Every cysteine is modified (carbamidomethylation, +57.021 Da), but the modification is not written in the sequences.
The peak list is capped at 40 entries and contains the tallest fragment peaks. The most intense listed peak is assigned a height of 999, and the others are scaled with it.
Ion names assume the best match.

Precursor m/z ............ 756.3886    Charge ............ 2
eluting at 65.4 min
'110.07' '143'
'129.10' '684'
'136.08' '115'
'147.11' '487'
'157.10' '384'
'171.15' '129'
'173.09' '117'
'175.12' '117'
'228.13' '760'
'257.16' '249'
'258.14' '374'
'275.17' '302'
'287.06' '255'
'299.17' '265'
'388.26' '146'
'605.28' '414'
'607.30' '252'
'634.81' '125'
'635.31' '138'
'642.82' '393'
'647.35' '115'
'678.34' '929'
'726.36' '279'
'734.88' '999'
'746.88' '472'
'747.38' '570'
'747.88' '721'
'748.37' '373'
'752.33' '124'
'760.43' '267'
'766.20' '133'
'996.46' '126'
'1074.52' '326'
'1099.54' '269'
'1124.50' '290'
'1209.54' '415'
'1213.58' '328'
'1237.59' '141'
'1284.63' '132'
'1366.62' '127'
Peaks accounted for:
147.11	y1+ +K
275.17	y2+ +Q
388.26	y3+ +I
647.35	y5+ +MQ
760.43	y6+ +L
1099.54	y9+ +SDH
1213.58	y10+ +N
607.30	y10++
1284.63	y11+ +A
642.82	y11++
678.34	y12++ +A
157.10	b1+ +[+43.0058]-L
228.13	b2+ +A
299.17	b3+ +A
752.33	b7+
996.46	b9+ +LM
1124.50	b10+ +Q
1237.59	b11+ +I
257.16	y2-H2O+
258.14	y2-NH3+
129.10	a1+
747.38	p-H2O++
747.88	p-NH3++
110.07	Imm-H
Candidates:
  [+43.0058]-LAANSDHLMQIQK, probability 99%
Elemental formula: C63H106N20O21S; Precursor error: +4.3 ppm; Intensity explained: 65%; Source protein: Integrator complex subunit 13 (INTS13, Q9NVM9); Protein positions: 189-201

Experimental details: This one is from Homo sapiens. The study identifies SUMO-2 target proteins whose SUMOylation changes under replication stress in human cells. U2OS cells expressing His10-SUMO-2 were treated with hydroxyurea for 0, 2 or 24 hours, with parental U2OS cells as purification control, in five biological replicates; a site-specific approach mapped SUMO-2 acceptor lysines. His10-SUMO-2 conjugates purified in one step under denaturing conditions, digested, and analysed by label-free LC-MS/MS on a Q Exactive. Digestion enzyme: trypsin. Fragmentation used: HCD.